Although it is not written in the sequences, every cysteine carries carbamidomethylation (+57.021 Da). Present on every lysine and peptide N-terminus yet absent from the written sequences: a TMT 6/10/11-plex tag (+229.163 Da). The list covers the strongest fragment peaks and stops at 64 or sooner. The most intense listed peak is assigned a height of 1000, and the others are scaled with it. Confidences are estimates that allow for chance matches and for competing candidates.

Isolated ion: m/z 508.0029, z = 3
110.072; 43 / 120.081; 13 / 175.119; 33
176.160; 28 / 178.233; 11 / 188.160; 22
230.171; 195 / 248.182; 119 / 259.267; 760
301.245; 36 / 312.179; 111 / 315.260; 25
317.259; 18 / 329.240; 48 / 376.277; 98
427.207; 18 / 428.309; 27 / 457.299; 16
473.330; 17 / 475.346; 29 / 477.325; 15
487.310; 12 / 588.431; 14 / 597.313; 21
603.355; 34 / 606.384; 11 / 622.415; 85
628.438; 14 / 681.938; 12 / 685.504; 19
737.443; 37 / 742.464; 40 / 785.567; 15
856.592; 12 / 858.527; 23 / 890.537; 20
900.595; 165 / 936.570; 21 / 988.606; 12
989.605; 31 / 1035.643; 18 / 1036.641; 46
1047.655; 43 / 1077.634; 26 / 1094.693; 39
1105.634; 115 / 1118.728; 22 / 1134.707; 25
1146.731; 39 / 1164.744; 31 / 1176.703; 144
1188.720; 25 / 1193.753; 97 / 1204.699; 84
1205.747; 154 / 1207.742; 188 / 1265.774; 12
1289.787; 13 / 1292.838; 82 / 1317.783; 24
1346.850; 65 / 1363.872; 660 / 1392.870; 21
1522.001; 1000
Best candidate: VVKDFVK [good]
Mods: only the fixed ones | Formula: C64[13C]12H127N12[15N]3O16 | Precursor mass error: -2.0 ppm | Explained intensity: 36% | Bonds covered: 6 of 6 | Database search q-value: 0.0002 | Protein match: Signal recognition particle protein (ffh, P37105) | Residues: 48-54 | Species: Bacillus subtilis
Identified fragments: 376.277 [y1]; 475.346 [y2]; 622.415 [y3]; 737.443 [y4]; 1094.693 [y5]; 329.240 [b1]; 428.309 [b2]; 785.567 [b3]; 900.595 [b4]; 1047.655 [b5]; 1146.731 [b6]; 301.245 [a1]; 1522.001 [precursor]; 120.081 [immonium F]; 230.171 [intact tag]

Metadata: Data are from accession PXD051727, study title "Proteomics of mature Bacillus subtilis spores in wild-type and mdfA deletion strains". The sample was prepared from Bacillus subtilis PY79. Conditions of this sample: strain: PY79; material: mature spores; extract: high pH reversed-phase peptide fraction; fraction: 7. Peptides were produced with trypsin as the protease. Analysis was carried out on Orbitrap Fusion.